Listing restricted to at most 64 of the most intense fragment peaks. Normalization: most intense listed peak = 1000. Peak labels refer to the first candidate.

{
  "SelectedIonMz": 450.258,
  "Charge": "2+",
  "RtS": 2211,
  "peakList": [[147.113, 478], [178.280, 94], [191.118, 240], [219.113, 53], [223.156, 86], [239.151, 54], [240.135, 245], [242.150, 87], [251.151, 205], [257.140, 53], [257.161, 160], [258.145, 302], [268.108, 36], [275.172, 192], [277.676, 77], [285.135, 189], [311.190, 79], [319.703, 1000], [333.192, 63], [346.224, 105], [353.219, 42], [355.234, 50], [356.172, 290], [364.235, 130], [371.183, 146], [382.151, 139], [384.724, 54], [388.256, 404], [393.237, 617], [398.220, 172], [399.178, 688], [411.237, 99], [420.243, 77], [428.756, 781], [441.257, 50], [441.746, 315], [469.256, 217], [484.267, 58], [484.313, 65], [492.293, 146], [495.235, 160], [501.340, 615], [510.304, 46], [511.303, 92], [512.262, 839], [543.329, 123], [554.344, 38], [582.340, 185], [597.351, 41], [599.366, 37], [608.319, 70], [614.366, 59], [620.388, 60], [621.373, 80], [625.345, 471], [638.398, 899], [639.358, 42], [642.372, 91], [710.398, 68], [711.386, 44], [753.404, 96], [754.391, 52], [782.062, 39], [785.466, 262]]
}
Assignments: y1 147.11 | y2 275.17 | y3 388.26 | y4 501.34 | y5 638.40 | y5^2+ 319.70 | y6 785.47 | y6^2+ 393.24 | b3 399.18 | b4 512.26 | b5 625.35 | b6 753.40 | y2-H2O 257.16 | y2-NH3 258.15 | y4-NH3 484.31 | y5-NH3 621.37 | y5-NH3^2+ 311.19 | y6-NH3^2+ 384.72 | a3 371.18 | a4 484.27 | a5 597.35 | precursor-H2O^2+ 441.26 | precursor-NH3^2+ 441.75 | int. HL-CO 223.16 | int. LQ 242.15 | int. HL 251.15 | int. FH-CO 257.14 | int. FH 285.14 | int. LLQ 355.23 | int. HLL 364.24 | int. FHL 398.22 | int. HLLQ 492.29 | int. FHLL 511.30
Best match: [Carbamyl]-AFHLLQK
Certainty: 90%
Modifications: carbamylation on the N-terminus
Formula: C42H66N12O10
Calculated monoisotopic mass: 898.5025 Da
Matched intensity: 71%
Neutral mass: 898.501 Da

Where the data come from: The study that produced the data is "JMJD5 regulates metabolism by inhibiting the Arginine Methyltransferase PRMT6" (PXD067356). Species in the dataset: Homo sapiens and Mus musculus. Sample details: genotype: JMJD5 catalytically dead mutant. The digest was prepared with trypsin. Precursors were fragmented using HCD; instrument: Orbitrap Fusion Lumos.